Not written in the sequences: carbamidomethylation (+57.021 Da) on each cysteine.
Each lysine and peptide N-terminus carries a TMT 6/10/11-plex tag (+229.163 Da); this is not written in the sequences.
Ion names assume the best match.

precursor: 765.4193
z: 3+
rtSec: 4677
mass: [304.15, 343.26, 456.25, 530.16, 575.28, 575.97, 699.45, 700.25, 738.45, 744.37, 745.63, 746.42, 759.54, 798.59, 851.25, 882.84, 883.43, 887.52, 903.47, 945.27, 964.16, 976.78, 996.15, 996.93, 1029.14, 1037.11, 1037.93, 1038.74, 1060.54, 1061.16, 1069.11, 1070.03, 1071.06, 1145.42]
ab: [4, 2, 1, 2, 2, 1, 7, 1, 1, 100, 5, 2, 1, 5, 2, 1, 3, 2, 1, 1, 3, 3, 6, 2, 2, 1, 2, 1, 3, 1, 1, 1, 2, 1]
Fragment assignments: y2 304.15 | y7++ 575.28 | y11++ 798.59 | y14++ 976.78 | b4 699.45 | b11++ 883.43 | b13++ 996.15 | b14++ 1060.54 | b4 13C 700.25
Rank 1: ILQDM[+15.9949]GIEYVKPEER - high, 99%
Chemical formula: C96[13C]8H170N22[15N]2O31S; Calculated monoisotopic mass: 2293.2394 Da; Mass error: -1.4 ppm; Explained intensity: 19%; Cleavages seen: 6 of 14; Protein match: polyribonucleotide nucleotidyltransferase (pnp, B1X3J9); Residues: 220-234; Precursor neutral mass: 2293.236 Da; Order taken from the database: L2-D4, M5-E8, Y9-K11, P12-E13

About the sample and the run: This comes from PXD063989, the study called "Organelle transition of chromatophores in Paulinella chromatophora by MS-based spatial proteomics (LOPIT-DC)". Sample organism: Paulinella chromatophora. Protein digestion was performed with trypsin. Setup: Orbitrap Fusion Lumos, CID. Low-resolution MS/MS; allow 0.5 m/z on fragment masses.